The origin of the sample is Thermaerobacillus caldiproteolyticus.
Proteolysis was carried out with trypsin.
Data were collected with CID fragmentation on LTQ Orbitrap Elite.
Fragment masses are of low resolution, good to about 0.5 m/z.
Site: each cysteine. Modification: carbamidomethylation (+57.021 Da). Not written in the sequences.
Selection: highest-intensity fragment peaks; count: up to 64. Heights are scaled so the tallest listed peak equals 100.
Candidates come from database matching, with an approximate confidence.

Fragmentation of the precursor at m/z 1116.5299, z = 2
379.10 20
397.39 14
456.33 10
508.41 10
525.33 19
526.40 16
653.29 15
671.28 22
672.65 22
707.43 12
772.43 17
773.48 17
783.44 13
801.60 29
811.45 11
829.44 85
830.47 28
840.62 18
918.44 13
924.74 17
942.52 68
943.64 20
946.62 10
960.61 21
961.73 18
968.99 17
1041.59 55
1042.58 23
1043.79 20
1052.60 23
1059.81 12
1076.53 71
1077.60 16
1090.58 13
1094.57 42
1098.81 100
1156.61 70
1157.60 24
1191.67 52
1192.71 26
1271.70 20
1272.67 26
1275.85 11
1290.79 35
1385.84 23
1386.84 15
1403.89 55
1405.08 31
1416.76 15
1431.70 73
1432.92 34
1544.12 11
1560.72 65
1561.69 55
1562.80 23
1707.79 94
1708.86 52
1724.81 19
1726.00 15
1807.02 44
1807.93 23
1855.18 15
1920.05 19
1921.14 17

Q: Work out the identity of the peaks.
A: y5 at 671.28 | y6 +T at 772.43 | y7 +G at 829.44 | y8 +L at 942.52 | y9 +V at 1041.59 | y10 +D at 1156.61 | y11 +D at 1271.70 | y12 +C at 1431.70 | y13 +E at 1560.72 | y14 +F at 1707.79 | y15 +V at 1807.02 | y16 +I at 1920.05 | y16++ at 960.61 | y18++ +PS at 1052.60 | b5 at 525.33 | b6 +F at 672.65 | b7 +E at 801.60 | b9 +CD at 1076.53 | b10 +D at 1191.67 | b11 +V at 1290.79 | b12 +L at 1403.89 | b15 +GTY at 1724.81 | y5-H2O at 653.29 | y7-H2O at 811.45 | y12-H2O++ at 707.43 | b5-NH3 at 508.41 | b7-H2O at 783.44 | b11-H2O at 1272.67 | y7 isotope at 830.47 | y8 isotope at 943.64 | y9 isotope at 1042.58 | b9 isotope at 1077.60 | y10 isotope at 1157.60 | b10 isotope at 1192.71 | b12 isotope at 1405.08 | y13 isotope at 1561.69 | y14 isotope at 1708.86 | b15 isotope at 1726.00 | y15 isotope at 1807.93 | y16 isotope at 1921.14

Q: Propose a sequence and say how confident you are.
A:
1) KPSIVFECDDVLGTYETMK 99%